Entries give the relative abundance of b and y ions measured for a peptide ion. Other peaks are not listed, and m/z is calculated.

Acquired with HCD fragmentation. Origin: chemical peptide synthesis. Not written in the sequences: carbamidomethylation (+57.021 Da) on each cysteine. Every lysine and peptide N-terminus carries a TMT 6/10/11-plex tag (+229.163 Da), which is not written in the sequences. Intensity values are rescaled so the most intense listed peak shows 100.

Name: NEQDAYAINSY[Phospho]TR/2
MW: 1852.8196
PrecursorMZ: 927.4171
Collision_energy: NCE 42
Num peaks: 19
175.119 69 y1+
276.167 15 y2+
344.213 66 b1+
473.256 51 b2+
519.196 9 y3+
601.314 21 b3+
606.228 21 y4+
716.341 100 b4+
720.271 17 y5+
787.378 57 b5+
833.355 9 y6+
904.392 15 y7+
950.442 39 b6+
1021.479 32 b7+
1067.456 6 y8+
1134.563 4 b8+
1138.493 26 y9+
1253.520 4 y10+
1679.715 4 b12+

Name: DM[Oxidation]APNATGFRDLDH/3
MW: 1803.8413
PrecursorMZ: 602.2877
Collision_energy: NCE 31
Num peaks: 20
156.077 100 y1+
271.104 13 y2+
345.197 10 b1+
384.188 7 y3+
430.206 3 y7++
480.730 6 y8++
492.233 9 b2+
516.249 3 y9++
563.270 35 b3+
621.797 4 y11++
655.316 1 y5+
657.315 1 y12++
774.365 6 b5+
802.384 1 y6+
825.393 7 b13++
845.402 3 b6+
859.406 10 y7+
960.453 7 y8+
1031.490 3 y9+
1145.533 1 y10+

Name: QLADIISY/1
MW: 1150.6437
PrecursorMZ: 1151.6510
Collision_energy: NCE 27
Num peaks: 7
358.229 23 b1+
471.313 24 b2+
542.350 26 b3+
657.377 100 b4+
770.461 95 b5+
883.545 98 b6+
970.577 35 b7+

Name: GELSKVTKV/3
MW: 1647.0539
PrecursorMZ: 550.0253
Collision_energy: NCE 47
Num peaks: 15
287.192 34 b1+
416.234 100 b2+
475.344 28 y2+
487.308 27 b5++
516.863 3 y5++
529.318 34 b3+
536.842 11 b6++
560.379 5 y6++
576.392 49 y3+
587.366 7 b7++
616.350 28 b4+
616.921 4 y7++
675.460 21 y4+
681.442 2 y8++
973.608 4 b5+

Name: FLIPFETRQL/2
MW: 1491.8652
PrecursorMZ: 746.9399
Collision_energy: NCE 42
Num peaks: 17
132.102 2 y1+
260.160 5 y2+
377.239 92 b1+
416.262 5 y3+
490.323 100 b2+
517.309 34 y4+
603.407 64 b3+
617.363 4 b8++
646.352 2 y5+
700.460 1 b4+
793.420 3 y6+
847.528 4 b5+
890.473 29 y7+
976.570 4 b6+
1003.557 9 y8+
1077.618 1 b7+
1116.641 7 y9+

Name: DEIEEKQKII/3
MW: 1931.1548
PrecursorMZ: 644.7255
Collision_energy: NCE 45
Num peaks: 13
345.197 84 b1+
474.240 100 b2+
544.384 9 y5++
587.324 38 b3+
601.837 9 b6++
602.444 22 y3+
608.905 11 y6++
665.866 17 b7++
673.426 5 y7++
716.366 50 b4+
730.502 17 y4+
794.490 6 y9++
845.409 29 b5+